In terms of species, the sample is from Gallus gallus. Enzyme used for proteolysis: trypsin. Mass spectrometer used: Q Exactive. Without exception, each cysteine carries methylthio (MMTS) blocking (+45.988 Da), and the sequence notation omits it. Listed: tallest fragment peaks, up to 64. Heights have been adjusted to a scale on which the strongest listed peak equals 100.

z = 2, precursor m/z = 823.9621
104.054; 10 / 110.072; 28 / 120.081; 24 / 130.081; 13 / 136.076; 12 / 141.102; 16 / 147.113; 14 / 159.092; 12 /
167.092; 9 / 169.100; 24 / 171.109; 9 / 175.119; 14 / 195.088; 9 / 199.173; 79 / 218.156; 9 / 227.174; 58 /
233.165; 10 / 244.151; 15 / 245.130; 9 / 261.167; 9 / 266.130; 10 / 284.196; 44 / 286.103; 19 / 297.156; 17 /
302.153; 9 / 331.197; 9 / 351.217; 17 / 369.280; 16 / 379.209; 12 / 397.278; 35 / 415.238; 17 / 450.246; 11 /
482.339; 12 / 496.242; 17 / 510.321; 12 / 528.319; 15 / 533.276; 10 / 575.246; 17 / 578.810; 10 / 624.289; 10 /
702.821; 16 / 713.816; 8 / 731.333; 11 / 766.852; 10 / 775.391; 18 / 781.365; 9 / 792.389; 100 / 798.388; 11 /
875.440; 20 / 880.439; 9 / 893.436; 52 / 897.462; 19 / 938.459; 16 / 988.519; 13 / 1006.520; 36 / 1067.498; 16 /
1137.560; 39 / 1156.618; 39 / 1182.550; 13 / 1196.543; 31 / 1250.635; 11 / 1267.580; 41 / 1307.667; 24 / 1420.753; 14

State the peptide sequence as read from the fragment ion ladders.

Precursor m/z 823.9621 at 2+ works out to 1645.910 Da neutral mass.

y ladder as read from the C-terminus, with water plus a proton (19.018) as the base:
y1 147.113: +128.095 = K
y ion 496.242: +349.129 = maybe W + Y; order not shown
y ion 792.389: +296.147 = residues not identified by this step
y ion 893.436: +101.047 = T
y ion 1006.520: +113.084 = L/I
y ion 1137.560: +131.040 = M
y ion 1250.635: +113.075 = L/I
y ion 1307.667: +57.032 = G
y ion 1420.753: +113.086 = L/I
Beyond the last y ion, up to the whole peptide (MH+): 226.16 = a mass that would fit L/I + L/I

b ions, from the N-terminus, starting at a proton (1.007):
b2 227.174: +226.167 = a mass that would fit L/I + L/I
b4 397.278: +170.104 = maybe A + V, or G + L/I; order not shown

Result: [gap 226.167]LGLMLT[gap 296.147][gap 349.129]K, incomplete where a mass is shown. I and L are not distinguished.

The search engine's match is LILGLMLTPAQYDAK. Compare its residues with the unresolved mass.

226.167: LI, 226.168 by calculation
296.147: PAQ, 296.148 by calculation
349.129: YDA, 349.127 by calculation
Whole peptide: calculated 1645.911 Da, measured 1645.910.

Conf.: 99%
Fragment annotation:
147.113 y1
496.242 y4
792.389 y7
893.436 y8
1006.520 y9
1137.560 y10
1250.635 y11
1307.667 y12
1420.753 y13
227.174 b2
397.278 b4
988.519 y9-18
284.196 internal ILG
297.156 internal PAQ
302.153 internal GLM
415.238 internal LGLM
575.246 internal PAQYD
104.054 imm M
136.076 imm Y